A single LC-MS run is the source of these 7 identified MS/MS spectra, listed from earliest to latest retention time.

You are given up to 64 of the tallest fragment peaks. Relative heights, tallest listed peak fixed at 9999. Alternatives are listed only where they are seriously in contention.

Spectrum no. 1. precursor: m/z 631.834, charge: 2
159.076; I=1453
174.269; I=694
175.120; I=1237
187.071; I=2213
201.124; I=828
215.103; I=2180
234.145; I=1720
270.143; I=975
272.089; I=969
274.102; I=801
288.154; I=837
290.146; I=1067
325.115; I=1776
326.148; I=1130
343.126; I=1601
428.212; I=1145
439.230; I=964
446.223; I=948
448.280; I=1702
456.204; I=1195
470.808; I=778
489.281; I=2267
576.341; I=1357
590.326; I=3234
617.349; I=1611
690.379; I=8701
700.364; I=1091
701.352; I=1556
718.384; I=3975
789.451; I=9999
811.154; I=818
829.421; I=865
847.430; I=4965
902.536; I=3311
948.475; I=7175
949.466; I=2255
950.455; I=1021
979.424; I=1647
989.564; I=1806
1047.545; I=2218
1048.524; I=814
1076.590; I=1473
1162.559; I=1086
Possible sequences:
* ADSSLVNQTISK: 99%
Monoisotopic mass: 1261.6514 Da | Explained intensity: 45% | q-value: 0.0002
Peak assignments:
234.145 y2
448.280 y4
576.341 y5
690.379 y6
789.451 y7
902.536 y8
989.564 y9
1076.590 y10
187.071 b2
274.102 b3
343.126 b4-H2O
456.204 b5-H2O
159.076 a2
201.124 int. SL
270.143 int. SSL-H2O
288.154 int. SSL

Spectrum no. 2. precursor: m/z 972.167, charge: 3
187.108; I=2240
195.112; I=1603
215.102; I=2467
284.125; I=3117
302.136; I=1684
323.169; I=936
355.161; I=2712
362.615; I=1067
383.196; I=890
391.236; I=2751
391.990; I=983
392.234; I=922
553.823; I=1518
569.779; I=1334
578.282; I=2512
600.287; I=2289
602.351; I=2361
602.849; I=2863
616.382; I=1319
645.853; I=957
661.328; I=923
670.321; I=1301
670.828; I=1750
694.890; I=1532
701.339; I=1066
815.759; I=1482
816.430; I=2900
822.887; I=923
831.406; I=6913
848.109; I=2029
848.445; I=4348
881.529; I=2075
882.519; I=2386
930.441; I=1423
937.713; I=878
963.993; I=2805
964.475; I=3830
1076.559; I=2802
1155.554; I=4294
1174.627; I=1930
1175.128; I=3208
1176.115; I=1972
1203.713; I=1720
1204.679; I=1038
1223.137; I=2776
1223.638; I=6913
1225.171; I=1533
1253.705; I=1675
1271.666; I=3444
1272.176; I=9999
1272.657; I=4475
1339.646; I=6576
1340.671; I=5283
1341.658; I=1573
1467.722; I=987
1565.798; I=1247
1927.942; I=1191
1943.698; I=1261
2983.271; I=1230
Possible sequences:
* DVSAPPPVPKPPAPPQPSPQTQTPC(+57.02)PAR: 99%
Monoisotopic mass: 2913.4807 Da | Explained intensity: 61% | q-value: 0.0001
Peak assignments:
600.287 y5
701.339 y6
930.441 y8
1155.554 y10
578.282 y10^2
1339.646 y12
670.321 y12^2
1467.722 y13
831.406 y15^2
963.993 y18^2
1076.559 y20^2
1174.627 y22^2
1223.137 y23^2
1271.666 y24^2
215.102 b2
302.136 b3
1253.705 b13
569.779 y10-NH3^2
661.328 y12-H2O^2
822.887 y15-NH3^2
284.125 b3-H2O
355.161 b4-H2O
187.108 a2
195.112 int. PP
323.169 int. PPQ
391.236 int. PPPV
616.382 int. PPPVPK
670.828 y12^2 isotope
1175.128 y22^2 isotope
1223.638 y23^2 isotope
1272.176 y24^2 isotope

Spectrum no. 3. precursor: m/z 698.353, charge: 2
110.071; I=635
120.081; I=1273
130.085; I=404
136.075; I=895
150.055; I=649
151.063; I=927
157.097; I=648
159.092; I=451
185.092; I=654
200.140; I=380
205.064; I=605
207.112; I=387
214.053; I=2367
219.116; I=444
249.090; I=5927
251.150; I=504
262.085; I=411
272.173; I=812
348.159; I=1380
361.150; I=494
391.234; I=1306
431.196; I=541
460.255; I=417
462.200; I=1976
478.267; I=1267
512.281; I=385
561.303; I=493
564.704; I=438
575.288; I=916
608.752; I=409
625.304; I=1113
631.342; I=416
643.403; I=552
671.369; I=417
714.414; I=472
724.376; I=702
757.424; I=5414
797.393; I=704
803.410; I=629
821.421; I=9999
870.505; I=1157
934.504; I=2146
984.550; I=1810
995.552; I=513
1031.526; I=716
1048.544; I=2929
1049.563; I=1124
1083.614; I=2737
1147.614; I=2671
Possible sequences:
* TM(+15.99)VNLPVM(+15.99)SPFK: 99%
Monoisotopic mass: 1394.6938 Da | Explained intensity: 75% | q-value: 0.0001 | Protein match: Inositol-trisphosphate 3-kinase A (Itpka, P17105)
Peak assignments:
391.234 y3
478.267 y4
625.304 y5
724.376 y6
821.421 y7
934.504 y8
1048.544 y9
1147.614 y10
249.090 b2
348.159 b3
462.200 b4
575.288 b5
130.085 y1-NH3
460.255 y4-H2O
561.303 y5-CH4SO
757.424 y7-CH4SO
803.410 y7-H2O
870.505 y8-CH4SO
984.550 y9-CH4SO
1031.526 y9-NH3
1083.614 y10-CH4SO
185.092 b2-CH4SO
431.196 int. PVM(+15.99)S
120.081 immonium F

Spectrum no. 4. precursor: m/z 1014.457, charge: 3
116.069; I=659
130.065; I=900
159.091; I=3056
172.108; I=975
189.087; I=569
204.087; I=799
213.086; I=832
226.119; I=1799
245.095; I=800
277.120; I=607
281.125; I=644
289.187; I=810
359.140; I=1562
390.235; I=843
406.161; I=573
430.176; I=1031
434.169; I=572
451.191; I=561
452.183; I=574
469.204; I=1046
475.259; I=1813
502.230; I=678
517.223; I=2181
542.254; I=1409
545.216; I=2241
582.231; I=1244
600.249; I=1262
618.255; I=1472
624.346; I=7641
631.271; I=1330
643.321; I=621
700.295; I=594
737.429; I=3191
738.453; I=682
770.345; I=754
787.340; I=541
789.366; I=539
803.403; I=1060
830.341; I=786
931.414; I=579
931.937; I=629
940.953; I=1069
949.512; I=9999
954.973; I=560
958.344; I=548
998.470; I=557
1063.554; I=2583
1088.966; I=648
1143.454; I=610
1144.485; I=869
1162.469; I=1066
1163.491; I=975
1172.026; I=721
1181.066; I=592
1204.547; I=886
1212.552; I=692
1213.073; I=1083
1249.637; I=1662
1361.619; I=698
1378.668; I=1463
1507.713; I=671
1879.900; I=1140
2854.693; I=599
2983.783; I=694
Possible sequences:
* STSGPGMPM(+15.99)NWPQFEEWNPDLPHTAAK: 90%
Monoisotopic mass: 3040.3484 Da | Explained intensity: 66% | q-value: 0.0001 | Protein match: Protein kinase C and casein kinase substrate in neurons protein 1 (Pacsin1, Q9Z0W5)
Peak assignments:
289.187 y3
390.235 y4
624.346 y6
737.429 y7
949.512 y9
475.259 y9^2
1063.554 y10
1249.637 y11
1378.668 y12
1507.713 y13
1879.900 y16
1212.552 y20^2
189.087 b2
618.255 b7
1162.469 b11
931.937 y16-NH3^2
469.204 b6-H2O
600.249 b7-H2O
213.086 int. PD
226.119 int. PQ
245.095 int. PM(+15.99)
277.120 int. FE
359.140 int. PM(+15.99)N
406.161 int. FEE
430.176 int. EWN
502.230 int. PQFE
545.216 int. PM(+15.99)NW
631.271 int. PQFEE
159.091 immonium W

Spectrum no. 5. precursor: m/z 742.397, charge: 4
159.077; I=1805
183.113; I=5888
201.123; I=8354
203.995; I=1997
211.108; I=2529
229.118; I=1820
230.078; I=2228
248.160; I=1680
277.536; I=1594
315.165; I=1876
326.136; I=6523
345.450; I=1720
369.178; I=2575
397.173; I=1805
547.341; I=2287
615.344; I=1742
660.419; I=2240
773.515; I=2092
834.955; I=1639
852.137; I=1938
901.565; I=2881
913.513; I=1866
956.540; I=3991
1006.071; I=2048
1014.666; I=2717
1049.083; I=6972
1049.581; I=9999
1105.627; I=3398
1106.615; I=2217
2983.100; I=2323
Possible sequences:
* EVDAGGDLISVSHLNDSDKLQLLSLVTK: 90%
Monoisotopic mass: 2965.5608 Da | Explained intensity: 62% | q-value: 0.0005 | Protein match: Gasdermin E (Gsdme, F1MAG0)
Peak assignments:
248.160 y2
547.341 y5
660.419 y6
773.515 y7
901.565 y8
1014.666 y9
1049.083 y19^2
1105.627 y20^2
229.118 b2
211.108 b2-H2O
326.136 b3-H2O
397.173 b4-H2O
201.123 a2
230.078 int. ND
1049.581 y19^2 isotope

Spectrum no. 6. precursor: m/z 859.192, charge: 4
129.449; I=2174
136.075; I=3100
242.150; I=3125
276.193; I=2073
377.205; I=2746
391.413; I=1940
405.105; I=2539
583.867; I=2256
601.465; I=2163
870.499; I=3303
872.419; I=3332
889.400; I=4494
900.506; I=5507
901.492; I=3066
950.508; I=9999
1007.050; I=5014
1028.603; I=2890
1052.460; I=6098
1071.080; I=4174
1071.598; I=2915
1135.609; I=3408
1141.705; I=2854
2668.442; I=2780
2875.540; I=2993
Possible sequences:
* ILQM(+15.99)EEEYIQQLC(+57.02)EDIIQLKPDVVITEK: 90%
Monoisotopic mass: 3432.7408 Da | Explained intensity: 63% | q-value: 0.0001 | Protein match: T-complex protein 1 subunit gamma (Cct3, Q6P502)
Peak assignments:
377.205 y3
900.506 y8
1028.603 y9
1141.705 y10
870.499 y15^2
950.508 y16^2
1007.050 y17^2
1071.080 y18^2
889.400 b7
1052.460 b8
242.150 int. LQ
136.075 immonium Y

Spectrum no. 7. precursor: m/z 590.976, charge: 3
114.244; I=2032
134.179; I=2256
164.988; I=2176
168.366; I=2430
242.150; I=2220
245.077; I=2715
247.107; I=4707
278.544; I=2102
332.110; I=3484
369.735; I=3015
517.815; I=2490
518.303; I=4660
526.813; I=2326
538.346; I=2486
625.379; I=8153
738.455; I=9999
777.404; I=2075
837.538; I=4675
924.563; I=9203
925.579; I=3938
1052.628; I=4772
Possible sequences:
* (-17.03)-QYSDELQSVISHLLR: 90%
Monoisotopic mass: 1769.8948 Da | Explained intensity: 79% | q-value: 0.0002
Peak assignments:
538.346 y4
625.379 y5
738.455 y6
369.735 y6^2
837.538 y7
924.563 y8
1052.628 y9
526.813 y9^2
517.815 y9-H2O^2
518.303 y9-NH3^2
247.107 a2
242.150 int. LQ
245.077 int. DE
332.110 int. SDE

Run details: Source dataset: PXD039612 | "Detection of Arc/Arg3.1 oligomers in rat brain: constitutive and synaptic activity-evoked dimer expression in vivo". The sample was obtained from Rattus norvegicus. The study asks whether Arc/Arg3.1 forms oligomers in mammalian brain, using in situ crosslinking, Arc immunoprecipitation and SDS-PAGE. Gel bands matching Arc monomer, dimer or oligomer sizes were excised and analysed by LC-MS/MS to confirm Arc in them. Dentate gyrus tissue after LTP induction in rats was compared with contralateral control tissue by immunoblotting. DSG-crosslinked tissue lysates immunoprecipitated (anti-Arc antibody or nanobody), SDS-PAGE, Coomassie-stained bands excised, in-gel trypsin digest; nanoLC C18 with Exploris 480, FAIMS (CV -45/-65 V), DDA. Enzyme: trypsin. The instrument was Orbitrap Exploris 480, and the fragmentation method was HCD.